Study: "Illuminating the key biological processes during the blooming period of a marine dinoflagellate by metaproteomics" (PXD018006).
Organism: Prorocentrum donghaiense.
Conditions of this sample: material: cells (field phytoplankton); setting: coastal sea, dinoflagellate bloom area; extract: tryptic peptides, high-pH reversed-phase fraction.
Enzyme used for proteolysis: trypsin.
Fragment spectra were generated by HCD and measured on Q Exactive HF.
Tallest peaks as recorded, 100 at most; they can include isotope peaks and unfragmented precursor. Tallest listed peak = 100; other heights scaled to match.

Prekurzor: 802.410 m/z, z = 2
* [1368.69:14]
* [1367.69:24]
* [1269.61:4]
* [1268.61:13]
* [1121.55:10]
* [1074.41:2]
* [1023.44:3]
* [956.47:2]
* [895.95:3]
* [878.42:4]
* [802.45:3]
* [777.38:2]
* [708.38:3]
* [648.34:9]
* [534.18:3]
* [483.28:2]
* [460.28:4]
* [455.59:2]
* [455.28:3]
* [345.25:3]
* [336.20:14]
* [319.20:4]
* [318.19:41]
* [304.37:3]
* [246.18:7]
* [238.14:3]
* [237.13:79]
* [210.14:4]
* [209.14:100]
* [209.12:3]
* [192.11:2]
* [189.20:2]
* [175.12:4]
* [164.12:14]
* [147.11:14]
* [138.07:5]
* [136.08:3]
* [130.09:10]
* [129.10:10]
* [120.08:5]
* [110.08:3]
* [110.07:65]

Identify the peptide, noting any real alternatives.
HVVFGSVTEGMDVVK (0.99)

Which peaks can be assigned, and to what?
y_1 at 147.11, y_2 at 246.18, y_3 at 345.25, y_4 at 460.28, y_6 at 648.34, y_7 at 777.38, y_8 at 878.42, y_11 at 1121.55, y_12 at 1268.61, y_13 at 1367.69, b_2 at 237.13, b_3 at 336.20, b_4 at 483.28, b_9 at 956.47, y_1-H2O at 129.10, y_1-NH3 at 130.09, b_3-H2O at 318.19, b_7-H2O at 708.38, a_2 at 209.14, immonium H at 110.07, immonium F at 120.08, a_2 isotope at 210.14, b_2 isotope at 238.14, b_3-H2O isotope at 319.20, y_12 isotope at 1269.61, y_13 isotope at 1368.69

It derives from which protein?
Peptidyl-prolyl cis-trans isomerase (PCOR1329_LOCUS10682, A0ABN9QIH5, Prorocentrum cordatum), residues 187 to 201 (not unique: other genes encoding it, 3).

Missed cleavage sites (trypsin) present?
No missed cleavages.

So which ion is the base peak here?
Identity of m/z 209.14: a_2 - the first 2 residues (HV), charge 1+, minus CO.

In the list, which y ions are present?
y1, y2, y3, y4, y6, y7, y8, y11, y12 and y13.